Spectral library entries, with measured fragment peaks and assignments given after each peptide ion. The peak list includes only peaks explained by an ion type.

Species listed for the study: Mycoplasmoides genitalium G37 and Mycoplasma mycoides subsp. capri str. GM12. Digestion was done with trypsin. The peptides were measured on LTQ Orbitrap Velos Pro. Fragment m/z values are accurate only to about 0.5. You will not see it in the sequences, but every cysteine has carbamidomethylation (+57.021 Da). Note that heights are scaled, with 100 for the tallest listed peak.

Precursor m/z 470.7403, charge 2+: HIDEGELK
147.09 10.3 y1
223.16 16.8 a2
242.18 12.0 y2-H2O
251.19 22.8 b2
260.22 56.4 y2
348.26 4.8 b3-H2O
366.31 12.3 b3
446.38 8.5 y4
495.37 6.6 b4
575.45 25.1 y5
576.47 5.9 y5 isotope
681.46 94.5 b6
682.49 29.2 b6 isotope
690.49 100.0 y6
691.57 26.9 y6 isotope
794.56 24.9 b7
803.56 34.6 y7
804.65 13.6 y7 isotope
Confidence: 99%

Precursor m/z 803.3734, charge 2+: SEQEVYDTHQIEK
389.19 12.1 y3
474.27 15.1 b4
517.33 18.2 y4 or y8^2+
555.21 10.6 b5-H2O
573.26 20.9 b5
654.47 13.2 y5
695.59 22.4 y11^2+
755.51 25.0 y6
756.50 9.6 y6 isotope
870.56 38.2 y7
871.55 15.1 y7 isotope
1015.71 8.9 y8-H2O
1033.63 100.0 y8
1034.60 43.9 y8 isotope
1089.60 11.0 b9
1132.66 30.4 y9
1133.70 17.9 y9 isotope
1217.69 11.6 b10
1261.77 16.4 y10
1330.78 17.4 b11
1331.77 11.7 b11 isotope
1459.83 13.2 b12
1460.88 12.6 b12 isotope
Confidence: 99%